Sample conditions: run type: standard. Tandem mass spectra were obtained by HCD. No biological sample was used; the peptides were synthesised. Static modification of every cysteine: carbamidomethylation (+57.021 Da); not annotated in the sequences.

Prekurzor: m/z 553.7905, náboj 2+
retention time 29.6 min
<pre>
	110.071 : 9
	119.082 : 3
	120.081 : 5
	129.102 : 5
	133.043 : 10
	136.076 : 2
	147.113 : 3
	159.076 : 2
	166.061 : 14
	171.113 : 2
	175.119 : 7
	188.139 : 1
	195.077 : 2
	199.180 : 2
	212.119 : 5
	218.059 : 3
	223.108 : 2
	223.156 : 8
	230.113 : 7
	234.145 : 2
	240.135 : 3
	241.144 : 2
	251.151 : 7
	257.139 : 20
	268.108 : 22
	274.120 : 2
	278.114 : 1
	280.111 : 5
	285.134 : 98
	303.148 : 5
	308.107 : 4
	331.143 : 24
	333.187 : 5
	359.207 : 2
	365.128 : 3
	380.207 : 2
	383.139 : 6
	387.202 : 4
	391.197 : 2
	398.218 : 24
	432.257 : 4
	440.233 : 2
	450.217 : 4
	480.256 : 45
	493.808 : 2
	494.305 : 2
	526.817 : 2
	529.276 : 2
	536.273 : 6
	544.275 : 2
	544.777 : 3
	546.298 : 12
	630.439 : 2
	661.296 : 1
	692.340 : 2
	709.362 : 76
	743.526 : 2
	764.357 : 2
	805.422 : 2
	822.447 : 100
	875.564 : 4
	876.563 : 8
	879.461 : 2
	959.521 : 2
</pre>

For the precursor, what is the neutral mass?
1105.566 Da, the result of (m/z minus 1.00728) times 2.

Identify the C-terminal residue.
R, arginine.

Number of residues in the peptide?
It contains 9 residues.

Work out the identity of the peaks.
- immonium H, 110.071
- immonium F, 120.081
- immonium Y, 136.076
- internal GT, 159.076
- y1, 175.119
- internal HI-CO, 223.156
- internal HI, 251.151
- a2, 257.139
- internal YN, 278.114
- b2, 285.134
- y3, 333.187
- b3-H2O, 380.207
- internal IYN, 391.197
- b3, 398.218
- y4, 432.257
- y8(2+), 480.256
- y5-NH3, 529.276
- y5, 546.298
- y6-NH3, 692.340
- y6, 709.362
- y7-NH3, 805.422
- y7, 822.447

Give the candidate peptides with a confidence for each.
#1 FHIYNVGTR (prob. 99%)

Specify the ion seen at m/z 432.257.
m/z 432.257 is y4: the last 4 residues (VGTR), charge 1+.

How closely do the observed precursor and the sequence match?
By calculation the m/z is 553.7907, which means an error of -0.4 ppm.

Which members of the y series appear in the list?
y1, y3, y4, y5, y6, y7 and y8.